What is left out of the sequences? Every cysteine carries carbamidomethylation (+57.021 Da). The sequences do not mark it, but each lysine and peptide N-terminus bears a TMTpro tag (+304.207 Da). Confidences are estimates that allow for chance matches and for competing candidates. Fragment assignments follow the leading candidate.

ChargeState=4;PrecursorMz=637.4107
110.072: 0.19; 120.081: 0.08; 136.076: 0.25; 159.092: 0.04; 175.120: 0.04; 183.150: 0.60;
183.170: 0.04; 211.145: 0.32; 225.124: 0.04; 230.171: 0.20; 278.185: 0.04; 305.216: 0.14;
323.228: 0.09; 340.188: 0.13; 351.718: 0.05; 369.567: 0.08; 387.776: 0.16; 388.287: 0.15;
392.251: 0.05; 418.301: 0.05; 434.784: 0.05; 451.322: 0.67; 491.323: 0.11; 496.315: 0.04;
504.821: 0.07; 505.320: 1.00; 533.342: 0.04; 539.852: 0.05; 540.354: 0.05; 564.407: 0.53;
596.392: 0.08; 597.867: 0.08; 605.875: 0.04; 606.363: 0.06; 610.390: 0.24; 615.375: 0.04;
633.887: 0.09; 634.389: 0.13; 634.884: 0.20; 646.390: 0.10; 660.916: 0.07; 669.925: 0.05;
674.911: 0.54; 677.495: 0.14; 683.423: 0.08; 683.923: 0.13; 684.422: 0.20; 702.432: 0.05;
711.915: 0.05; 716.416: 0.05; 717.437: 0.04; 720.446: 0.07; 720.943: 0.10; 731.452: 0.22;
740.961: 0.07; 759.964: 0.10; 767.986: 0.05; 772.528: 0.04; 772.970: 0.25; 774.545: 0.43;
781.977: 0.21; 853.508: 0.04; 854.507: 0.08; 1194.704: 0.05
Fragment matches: 451.322 (y1 +K) | 564.407 (y2 +L) | 677.495 (y3 +L) | 774.545 (y4 +P) | 387.776 (y4^2) | 392.251 (b1 +S) | 505.320 (b4^2 +QGK) | 610.390 (b6^2 +PI) | 674.911 (b7^2 +E) | 731.452 (b8^2 +L) | 781.977 (b9^2 +T) | 496.315 (b4-H2O^2) | 772.970 (b9-H2O^2) | 183.150 (PI-CO internal) | 211.145 (PI internal) | 340.188 (PIE internal) | 305.216 (whole tag)
Proposed sequence: SQGKPIELTPLPLLK
Match confidence: almost certain
Close rivals: -
PTMs: only the fixed ones; Calculated monoisotopic mass: 2545.6029 Da; Error: +4.2 ppm; Explained intensity: 60%; Bonds covered: 10 of 14; Protein's organism: Mus musculus; Neutral mass: 2545.614 Da; Stretches of unproven order: Q2-K4, P5-I6, P10-L11

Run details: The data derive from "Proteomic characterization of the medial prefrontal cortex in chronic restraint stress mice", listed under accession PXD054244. Sample source (organism): Mus musculus. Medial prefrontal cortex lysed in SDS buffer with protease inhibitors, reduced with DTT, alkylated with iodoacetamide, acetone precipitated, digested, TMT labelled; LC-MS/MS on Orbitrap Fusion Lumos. Experimental condition: material: medial prefrontal cortex. Peptides were generated by digestion with trypsin. MS instrument: Orbitrap Fusion Lumos.